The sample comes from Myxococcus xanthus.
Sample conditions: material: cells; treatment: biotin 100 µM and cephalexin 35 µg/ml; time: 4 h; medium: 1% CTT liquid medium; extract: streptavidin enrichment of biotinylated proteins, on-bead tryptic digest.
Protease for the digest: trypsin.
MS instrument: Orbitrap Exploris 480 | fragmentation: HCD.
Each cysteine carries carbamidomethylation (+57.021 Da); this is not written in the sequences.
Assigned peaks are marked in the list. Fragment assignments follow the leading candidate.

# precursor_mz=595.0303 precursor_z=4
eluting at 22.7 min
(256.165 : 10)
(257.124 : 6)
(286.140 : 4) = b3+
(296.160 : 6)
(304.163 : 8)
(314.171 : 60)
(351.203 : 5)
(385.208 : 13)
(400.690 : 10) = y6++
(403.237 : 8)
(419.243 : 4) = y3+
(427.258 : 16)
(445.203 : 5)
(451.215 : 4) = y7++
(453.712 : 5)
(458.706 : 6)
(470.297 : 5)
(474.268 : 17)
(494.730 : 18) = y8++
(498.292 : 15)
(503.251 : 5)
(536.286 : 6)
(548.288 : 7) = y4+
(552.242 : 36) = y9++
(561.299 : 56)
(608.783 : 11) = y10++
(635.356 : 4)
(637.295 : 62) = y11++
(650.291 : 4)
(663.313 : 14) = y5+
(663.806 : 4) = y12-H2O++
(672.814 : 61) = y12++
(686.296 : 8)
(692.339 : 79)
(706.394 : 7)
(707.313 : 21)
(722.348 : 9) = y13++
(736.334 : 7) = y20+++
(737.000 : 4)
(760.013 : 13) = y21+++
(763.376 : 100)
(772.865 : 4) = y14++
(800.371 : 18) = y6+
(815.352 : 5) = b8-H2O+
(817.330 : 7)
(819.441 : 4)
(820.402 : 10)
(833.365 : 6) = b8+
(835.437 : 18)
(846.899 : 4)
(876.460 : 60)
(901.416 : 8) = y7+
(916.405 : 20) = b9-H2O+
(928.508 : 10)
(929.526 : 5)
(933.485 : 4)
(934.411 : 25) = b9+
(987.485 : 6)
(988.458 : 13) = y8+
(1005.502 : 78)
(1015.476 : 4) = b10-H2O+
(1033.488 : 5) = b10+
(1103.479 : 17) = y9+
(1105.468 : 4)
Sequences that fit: {"VADTMESVTVAGIDSTHDEMLR": "75%"}